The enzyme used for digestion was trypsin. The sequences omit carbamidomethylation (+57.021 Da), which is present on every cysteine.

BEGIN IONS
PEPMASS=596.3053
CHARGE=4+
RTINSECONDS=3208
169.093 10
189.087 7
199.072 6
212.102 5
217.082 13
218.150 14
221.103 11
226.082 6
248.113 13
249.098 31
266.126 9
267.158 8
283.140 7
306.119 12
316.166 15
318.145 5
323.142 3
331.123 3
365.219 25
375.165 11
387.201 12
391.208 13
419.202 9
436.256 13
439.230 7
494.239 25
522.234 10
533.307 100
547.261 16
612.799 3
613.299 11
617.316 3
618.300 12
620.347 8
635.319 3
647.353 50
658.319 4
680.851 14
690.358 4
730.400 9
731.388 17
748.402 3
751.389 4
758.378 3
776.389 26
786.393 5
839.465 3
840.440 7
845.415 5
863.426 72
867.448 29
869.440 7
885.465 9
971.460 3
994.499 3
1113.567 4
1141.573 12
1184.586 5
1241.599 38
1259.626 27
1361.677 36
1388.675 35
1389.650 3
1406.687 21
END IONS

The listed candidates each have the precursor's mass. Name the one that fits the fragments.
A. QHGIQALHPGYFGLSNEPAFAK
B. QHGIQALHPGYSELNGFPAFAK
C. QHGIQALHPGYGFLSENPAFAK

C, which is QHGIQALHPGYGFLSENPAFAK. b and y ions that find a matching peak: 14 for A, 11 for B and 16 for C.

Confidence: almost certain
Interpreted peaks:
y5	533.307
y8	863.426
y6	647.353
b12-H2O	1241.599
b13-H2O	1388.675
b2-NH3	249.098
b8-H2O	867.448
b12	1259.626
y7	776.389
y3	365.219
b13	1406.687
b7-NH3	731.388
b5-NH3	547.261
PAF internal	316.166
y2	218.150
y4	436.256
b2-H2O	248.113
SE internal	217.082
b3-NH3	306.119
PAFA internal	387.201
b6-NH3	618.300
PGYG internal	375.165
PGYGF internal	522.234
b7-H2O	730.400
b2	266.126
b8	885.465
b4-NH3	419.202
y5^2	267.158
SE-CO internal	189.087
NPA internal	283.140
SE-H2O internal	199.072
b11-H2O	1184.586
NP internal	212.102
PGY internal	318.145
y8-H2O	845.415
b14-H2O^2	751.389
b6	635.319
b3	323.142
b17^3	617.316
b13-NH3	1389.650
y7-H2O	758.378
b7	748.402
SEN internal	331.123